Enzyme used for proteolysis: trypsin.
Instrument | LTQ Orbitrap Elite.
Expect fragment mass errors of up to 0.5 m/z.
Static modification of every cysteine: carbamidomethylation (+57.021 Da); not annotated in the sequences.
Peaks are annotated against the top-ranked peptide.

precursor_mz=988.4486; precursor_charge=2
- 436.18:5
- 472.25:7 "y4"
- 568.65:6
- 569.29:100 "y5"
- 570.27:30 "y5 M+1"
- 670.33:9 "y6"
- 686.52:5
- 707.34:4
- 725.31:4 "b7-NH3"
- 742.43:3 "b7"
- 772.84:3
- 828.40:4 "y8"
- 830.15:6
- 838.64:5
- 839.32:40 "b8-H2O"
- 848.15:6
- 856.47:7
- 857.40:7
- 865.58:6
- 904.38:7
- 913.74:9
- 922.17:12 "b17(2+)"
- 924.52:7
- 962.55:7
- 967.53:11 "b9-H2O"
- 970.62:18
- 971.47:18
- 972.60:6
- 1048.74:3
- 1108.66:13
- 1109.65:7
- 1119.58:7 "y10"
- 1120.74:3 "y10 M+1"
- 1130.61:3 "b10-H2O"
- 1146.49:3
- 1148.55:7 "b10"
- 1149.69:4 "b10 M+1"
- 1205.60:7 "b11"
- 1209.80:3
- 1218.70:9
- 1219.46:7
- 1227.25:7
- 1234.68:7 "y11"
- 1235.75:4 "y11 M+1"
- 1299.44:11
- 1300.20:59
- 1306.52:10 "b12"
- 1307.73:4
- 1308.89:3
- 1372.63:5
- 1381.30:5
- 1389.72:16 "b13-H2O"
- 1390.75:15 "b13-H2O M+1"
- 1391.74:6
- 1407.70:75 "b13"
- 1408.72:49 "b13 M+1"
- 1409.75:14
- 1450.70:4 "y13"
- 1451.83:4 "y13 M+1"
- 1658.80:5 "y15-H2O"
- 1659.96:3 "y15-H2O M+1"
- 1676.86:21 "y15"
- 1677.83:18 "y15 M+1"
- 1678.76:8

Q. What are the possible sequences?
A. NGQPESEDKYGTTPPQLD, probability 0.99

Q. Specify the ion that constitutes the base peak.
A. The ion at m/z 569.29 is y5, corresponding to the last 5 residues (PPQLD), charge 1+.

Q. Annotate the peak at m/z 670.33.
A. The ion y6 accounts for m/z 670.33: the last 6 residues (TPPQLD), charge 1+.

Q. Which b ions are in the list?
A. b7, b10, b11, b12, b13 and b17.

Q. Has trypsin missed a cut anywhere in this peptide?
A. 1 found, after K9.